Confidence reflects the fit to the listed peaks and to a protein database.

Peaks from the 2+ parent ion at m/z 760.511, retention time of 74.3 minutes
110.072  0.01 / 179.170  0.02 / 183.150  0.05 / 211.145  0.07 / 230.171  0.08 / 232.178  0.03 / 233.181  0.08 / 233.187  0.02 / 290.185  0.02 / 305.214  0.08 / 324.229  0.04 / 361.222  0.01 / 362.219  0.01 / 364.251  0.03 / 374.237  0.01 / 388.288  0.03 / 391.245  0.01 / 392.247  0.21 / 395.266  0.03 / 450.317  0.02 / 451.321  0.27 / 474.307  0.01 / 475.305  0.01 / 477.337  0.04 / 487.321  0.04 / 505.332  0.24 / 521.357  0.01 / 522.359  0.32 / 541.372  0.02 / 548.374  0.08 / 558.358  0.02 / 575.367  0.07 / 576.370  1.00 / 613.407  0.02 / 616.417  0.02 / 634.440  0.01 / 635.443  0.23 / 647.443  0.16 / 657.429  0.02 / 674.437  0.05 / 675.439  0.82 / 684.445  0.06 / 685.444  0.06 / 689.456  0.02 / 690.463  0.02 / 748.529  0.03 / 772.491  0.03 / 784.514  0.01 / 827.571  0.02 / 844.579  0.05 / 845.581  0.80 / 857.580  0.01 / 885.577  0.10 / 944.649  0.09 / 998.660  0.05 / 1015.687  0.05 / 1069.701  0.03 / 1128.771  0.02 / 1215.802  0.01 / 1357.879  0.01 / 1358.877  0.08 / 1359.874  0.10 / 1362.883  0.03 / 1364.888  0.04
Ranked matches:
1. [TMTpro]-SLAVPIIAK[TMTpro] (prob. 99%)
Elemental formula: C59[13C]14H128N12[15N]4O17
Share of listed intensity explained: 82%
Backbone bonds with an ion: 8 of 8
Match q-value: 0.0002
Measured neutral mass: 1519.007 Da
Order taken from the database: none
Fragment ions:
- 183.150: internal-PI-CO
- 211.145: internal-PI
- 305.214: cleaved tag
- 324.229: internal-PII
- 364.251: a1
- 392.247: b1
- 395.266: internal-PIIA
- 451.321: y1
- 477.337: a2
- 487.321: b2-H2O
- 505.332: b2
- 522.359: y2
- 548.374: a3
- 558.358: b3-H2O
- 576.370: b3
- 635.443: y3
- 647.443: a4
- 657.429: b4-H2O
- 675.439: b4
- 748.529: y4
- 772.491: b5
- 845.581: y5
- 857.580: a6
- 885.577: b6
- 944.649: y6
- 998.660: b7
- 1015.687: y7
- 1069.701: b8
- 1128.771: y8

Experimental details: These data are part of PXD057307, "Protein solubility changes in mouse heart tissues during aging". Taxon: Mus musculus. Experimental condition: material: heart tissue; fraction: 40. Digest: trypsin. Measured on Q Exactive HF (HCD).